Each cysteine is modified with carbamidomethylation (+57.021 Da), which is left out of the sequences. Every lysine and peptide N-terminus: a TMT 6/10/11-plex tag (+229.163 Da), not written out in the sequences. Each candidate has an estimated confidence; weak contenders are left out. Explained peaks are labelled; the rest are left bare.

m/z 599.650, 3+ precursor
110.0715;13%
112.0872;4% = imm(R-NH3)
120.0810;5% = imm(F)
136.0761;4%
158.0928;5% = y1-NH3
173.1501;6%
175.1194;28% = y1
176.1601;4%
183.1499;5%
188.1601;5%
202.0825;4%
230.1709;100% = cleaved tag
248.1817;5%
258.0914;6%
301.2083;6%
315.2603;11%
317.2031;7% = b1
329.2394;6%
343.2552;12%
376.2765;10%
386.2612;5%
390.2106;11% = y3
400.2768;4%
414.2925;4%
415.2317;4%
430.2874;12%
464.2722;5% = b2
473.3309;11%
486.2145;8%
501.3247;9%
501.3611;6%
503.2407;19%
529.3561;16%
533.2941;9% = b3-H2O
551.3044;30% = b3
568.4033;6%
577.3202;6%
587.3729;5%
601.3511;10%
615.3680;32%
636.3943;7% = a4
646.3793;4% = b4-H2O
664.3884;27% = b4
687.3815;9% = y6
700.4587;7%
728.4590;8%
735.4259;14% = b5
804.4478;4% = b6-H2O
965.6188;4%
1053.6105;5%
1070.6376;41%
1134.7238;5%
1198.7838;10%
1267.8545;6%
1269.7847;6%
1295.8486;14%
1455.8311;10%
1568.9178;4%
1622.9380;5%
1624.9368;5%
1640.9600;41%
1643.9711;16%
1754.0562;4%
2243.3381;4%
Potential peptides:
  SFSLASSSNSPISQR (confidence 99%)
Chemical formula: C73[13C]4H126N21[15N]O27
Calculated monoisotopic mass: 1795.9267 Da
Explained intensity: 37%
Bond coverage: 8 of 14
Source protein: Oxysterol-binding protein-related protein 11 (OSBPL11, Q9BXB4)
Residues: 172-186
Species: Homo sapiens
Precursor neutral mass: 1795.928 Da
Stretches of unproven order: S6-N9, S10-I12, S13-Q14

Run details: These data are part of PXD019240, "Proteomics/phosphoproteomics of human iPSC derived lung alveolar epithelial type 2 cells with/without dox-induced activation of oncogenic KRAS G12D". The sample material stems from Homo sapiens. Digestion of the proteins employed trypsin. Acquired on Q Exactive HF-X. Fragment peaks have been charge-reduced to 1+ wherever their charge could be determined.